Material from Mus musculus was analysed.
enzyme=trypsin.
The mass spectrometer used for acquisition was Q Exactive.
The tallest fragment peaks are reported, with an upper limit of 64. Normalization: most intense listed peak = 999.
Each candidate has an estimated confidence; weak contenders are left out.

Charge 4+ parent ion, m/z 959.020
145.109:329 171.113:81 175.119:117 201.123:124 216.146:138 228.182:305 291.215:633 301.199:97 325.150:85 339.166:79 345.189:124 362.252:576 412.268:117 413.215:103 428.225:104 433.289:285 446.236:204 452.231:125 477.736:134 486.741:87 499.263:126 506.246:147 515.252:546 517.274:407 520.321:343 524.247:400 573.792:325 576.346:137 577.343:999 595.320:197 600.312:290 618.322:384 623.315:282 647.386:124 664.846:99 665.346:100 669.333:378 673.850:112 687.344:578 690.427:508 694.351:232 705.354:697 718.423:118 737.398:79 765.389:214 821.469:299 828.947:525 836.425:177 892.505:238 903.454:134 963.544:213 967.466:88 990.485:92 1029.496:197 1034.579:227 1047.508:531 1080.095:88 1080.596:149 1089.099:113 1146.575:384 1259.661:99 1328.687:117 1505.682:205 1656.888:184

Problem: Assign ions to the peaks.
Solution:
m/z 577.343: y5
m/z 705.354: b6
m/z 291.215: y1
m/z 687.344: b6-H2O
m/z 362.252: y2
m/z 1047.508: b10
m/z 828.947: y17^2
m/z 690.427: y6
m/z 517.274: b4
m/z 524.247: int. PPGSGQ
m/z 618.322: b5
m/z 1146.575: b11
m/z 520.321: y4
m/z 145.109: cleaved tag
m/z 821.469: y7
m/z 600.312: b5-H2O
m/z 433.289: y3
m/z 892.505: y8
m/z 1034.579: y10
m/z 963.544: y9
m/z 446.236: b3
m/z 1029.496: b10-H2O
m/z 1656.888: y17
m/z 1080.596: b20-NH3^2
m/z 216.146: b1
m/z 576.346: int. TTTK[iTRAQ4plex]
m/z 903.454: b8
m/z 499.263: b4-H2O
m/z 201.123: int. IS
m/z 345.189: b2
m/z 1328.687: b13-H2O
m/z 1089.099: b20^2
m/z 428.225: b3-H2O
m/z 1259.661: b12
m/z 990.485: b9
m/z 1080.095: b20-H2O^2
m/z 171.113: int. VA
m/z 339.166: int. PPGS

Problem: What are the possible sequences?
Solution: [iTRAQ4plex]-AETATSPTSGVISLAATTTK[iTRAQ4plex]PPGSGQVAAAMIGSAAK[iTRAQ4plex] (secure)